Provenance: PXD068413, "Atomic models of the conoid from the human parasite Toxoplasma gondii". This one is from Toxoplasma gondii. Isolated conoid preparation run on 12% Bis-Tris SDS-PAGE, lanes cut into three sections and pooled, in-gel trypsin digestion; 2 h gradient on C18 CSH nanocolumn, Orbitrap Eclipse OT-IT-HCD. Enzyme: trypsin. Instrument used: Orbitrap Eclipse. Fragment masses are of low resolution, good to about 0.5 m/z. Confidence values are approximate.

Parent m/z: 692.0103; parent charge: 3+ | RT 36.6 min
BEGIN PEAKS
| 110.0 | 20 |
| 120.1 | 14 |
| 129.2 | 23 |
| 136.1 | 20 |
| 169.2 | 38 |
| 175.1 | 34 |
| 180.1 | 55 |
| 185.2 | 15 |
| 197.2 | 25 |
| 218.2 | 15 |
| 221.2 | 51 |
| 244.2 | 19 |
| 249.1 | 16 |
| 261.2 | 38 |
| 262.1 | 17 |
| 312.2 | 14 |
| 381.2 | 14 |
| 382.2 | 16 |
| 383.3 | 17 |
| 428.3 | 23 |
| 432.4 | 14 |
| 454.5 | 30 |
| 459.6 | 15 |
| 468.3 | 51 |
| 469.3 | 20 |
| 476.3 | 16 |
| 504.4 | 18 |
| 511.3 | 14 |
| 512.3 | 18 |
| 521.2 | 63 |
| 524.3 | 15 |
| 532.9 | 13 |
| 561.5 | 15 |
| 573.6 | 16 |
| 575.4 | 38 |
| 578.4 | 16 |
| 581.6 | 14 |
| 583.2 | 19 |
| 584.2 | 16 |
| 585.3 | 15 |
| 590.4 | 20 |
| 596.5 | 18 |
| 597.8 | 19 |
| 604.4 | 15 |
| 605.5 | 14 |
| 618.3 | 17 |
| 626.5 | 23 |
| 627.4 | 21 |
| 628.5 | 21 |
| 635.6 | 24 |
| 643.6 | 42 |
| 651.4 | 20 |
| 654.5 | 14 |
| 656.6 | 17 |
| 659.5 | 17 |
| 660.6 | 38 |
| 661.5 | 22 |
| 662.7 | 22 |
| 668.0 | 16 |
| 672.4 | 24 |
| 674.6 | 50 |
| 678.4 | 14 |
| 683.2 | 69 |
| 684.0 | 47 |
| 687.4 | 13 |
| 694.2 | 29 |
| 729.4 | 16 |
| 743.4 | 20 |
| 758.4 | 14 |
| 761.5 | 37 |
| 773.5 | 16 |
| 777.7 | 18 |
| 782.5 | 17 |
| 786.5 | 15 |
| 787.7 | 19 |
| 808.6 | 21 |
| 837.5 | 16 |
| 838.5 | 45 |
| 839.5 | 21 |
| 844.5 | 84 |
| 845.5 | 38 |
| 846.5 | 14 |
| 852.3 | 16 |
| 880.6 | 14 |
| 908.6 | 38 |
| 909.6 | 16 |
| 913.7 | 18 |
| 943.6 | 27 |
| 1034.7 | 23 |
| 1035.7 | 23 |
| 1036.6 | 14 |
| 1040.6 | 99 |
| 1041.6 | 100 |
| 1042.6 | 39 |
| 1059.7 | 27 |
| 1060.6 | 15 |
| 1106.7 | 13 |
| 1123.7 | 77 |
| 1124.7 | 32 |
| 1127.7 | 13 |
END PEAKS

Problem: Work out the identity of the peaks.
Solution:
mz,ion
175.1,y1 +R
312.2,y2 +H
383.3,y3 +A
512.3,y4 +E
672.4,y5 +C[+57.0215]
743.4,y6 +A
844.5,y7 +T
943.6,y8 +V
1040.6,y9 +P
777.7,y14^2
913.7,y17^2 +GSK
249.1,b2 +TF
261.2,b5^2 +GSK
618.3,b6 +P
838.5,b8 +GY
468.3,b9^2 +P
1034.7,b10 +V
221.2,a2
521.2,y9^2 or b5
110.0,imm. H
120.1,imm. F
136.1,imm. Y
839.5,b8 iso1
845.5,y7 iso1

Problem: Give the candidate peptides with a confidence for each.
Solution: TFGSKPGYPVPVTAC[+57.0215]EAHR
Estimated probability: 99%

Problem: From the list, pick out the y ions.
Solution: y1, y2, y3, y4, y5, y6, y7, y8, y9, y14 and y17.

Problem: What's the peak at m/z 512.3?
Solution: You are looking at y4 at m/z 512.3, which corresponds to the last 4 residues (EAHR), charge 1+.